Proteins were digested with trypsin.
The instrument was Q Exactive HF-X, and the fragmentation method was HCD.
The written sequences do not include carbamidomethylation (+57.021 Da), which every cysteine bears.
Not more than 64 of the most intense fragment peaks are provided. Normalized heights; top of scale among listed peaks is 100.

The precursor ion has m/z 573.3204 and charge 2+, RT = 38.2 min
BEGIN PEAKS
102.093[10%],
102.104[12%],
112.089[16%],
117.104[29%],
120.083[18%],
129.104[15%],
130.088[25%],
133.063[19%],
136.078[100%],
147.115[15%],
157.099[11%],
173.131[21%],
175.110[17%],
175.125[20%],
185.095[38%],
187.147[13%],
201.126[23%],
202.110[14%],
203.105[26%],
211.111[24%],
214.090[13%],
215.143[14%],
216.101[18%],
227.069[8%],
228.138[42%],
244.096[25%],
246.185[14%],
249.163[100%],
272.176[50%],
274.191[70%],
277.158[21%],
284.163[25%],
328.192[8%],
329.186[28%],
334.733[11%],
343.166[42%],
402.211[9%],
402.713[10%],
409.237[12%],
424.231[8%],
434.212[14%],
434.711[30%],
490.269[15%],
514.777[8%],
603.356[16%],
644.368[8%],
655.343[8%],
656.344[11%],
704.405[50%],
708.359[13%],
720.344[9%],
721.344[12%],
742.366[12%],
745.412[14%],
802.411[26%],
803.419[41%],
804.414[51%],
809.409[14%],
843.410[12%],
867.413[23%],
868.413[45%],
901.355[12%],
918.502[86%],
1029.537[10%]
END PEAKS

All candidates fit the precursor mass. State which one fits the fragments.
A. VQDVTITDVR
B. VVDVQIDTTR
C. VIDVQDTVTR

(A)
Matched b and y ions per candidate: 7 for A, 0 for B and 1 for C.

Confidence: high
Marked peaks:
ion	m/z
y2	274.191
y4	490.269
y5	603.356
y6	704.405
y8	918.502
b2	228.138
b3	343.166
y9-NH3	1029.537
y9-H2O^2+	514.777
b2-NH3	211.111
Imm-R-NH3	112.089